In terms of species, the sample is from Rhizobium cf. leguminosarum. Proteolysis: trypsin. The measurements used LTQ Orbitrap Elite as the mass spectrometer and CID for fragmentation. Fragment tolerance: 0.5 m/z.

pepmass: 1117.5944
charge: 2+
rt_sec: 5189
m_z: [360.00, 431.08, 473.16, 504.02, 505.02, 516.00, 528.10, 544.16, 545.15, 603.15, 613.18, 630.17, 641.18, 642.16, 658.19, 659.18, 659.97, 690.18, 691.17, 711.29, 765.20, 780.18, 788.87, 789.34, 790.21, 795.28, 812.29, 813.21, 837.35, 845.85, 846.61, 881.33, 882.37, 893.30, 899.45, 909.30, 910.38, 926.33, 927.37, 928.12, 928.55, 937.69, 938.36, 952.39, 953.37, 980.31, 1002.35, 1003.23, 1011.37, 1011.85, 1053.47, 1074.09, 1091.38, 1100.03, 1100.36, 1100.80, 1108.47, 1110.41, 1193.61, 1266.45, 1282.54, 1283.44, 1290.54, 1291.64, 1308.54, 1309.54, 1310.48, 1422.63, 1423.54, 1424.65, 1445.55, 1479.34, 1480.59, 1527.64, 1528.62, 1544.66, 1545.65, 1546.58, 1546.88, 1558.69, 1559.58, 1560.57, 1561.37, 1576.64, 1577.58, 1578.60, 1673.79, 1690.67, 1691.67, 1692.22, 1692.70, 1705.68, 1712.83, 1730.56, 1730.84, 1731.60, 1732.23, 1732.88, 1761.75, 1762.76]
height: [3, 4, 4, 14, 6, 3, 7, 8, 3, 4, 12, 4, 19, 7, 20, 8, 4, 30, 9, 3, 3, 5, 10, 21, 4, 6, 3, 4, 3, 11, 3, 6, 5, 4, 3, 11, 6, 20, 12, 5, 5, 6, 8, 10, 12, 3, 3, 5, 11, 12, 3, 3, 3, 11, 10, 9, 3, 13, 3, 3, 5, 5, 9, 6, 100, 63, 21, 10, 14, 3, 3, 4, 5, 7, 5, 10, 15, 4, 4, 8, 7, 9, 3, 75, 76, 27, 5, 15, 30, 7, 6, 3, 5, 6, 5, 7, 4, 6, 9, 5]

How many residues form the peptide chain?
Length: 21 residues.

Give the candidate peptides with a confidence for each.
IVFIANPGNPTGTYVSVSEIR
How sure: almost certain

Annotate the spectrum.
1308.54 = y12+; 1577.58 = y15+ 13C; 1576.64 = y15+; 1309.54 = y12+ 13C; 690.18 = y6+; 789.34 = y7+; 926.33 = b9+; 658.19 = b6+; 641.18 = b6-NH3+; 1690.67 = y16+; 504.02 = y4+; 1110.41 = y10+; 1011.85 = y19++; 927.37 = b9+ 13C; 909.30 = b9-NH3+; 845.85 = y16++; 952.39 = y8+; 788.87 = y15++; 1422.63 = y13+; 1544.66 = b15+; 1761.75 = y17+; 1290.54 = y12-H2O+; 691.17 = y6+ 13C; 659.18 = b6+ 13C; 1558.69 = y15-H2O+; 544.16 = b5+; 1527.64 = b15-NH3+; 642.16 = b6-NH3+ 13C; 910.38 = b9-NH3+ 13C; 795.28 = b8-NH3+; 1291.64 = y12-H2O+ 13C; 505.02 = y4+ 13C; 881.33 = y17++; 1730.84 = b17+; 1282.54 = b13+; 1528.62 = b15-NH3+ 13C; 1762.76 = y17+ 13C; 1712.83 = b17-H2O+; 1283.44 = b13+ 13C; 473.16 = b4+; 790.21 = y7+ 13C; 603.15 = y5+; 630.17 = a6+; 1445.55 = b14+; 360.00 = b3+; 812.29 = b8+; 1053.47 = y9+; 545.15 = b5+ 13C; 1108.47 = precursor-H2O++

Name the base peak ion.
The ion y12+ gives the peak at m/z 1308.54; it corresponds to the last 12 residues (PTGTYVSVSEIR), charge 1+.

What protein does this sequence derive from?
Histidinol-phosphate aminotransferase (hisC, A0A6N9ZBA2, Rhizobium laguerreae), residues 156 to 176 (other genes whose proteins hold it: 1).

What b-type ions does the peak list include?
b3, b4, b5, b6, b8, b9, b13, b14, b15 and b17.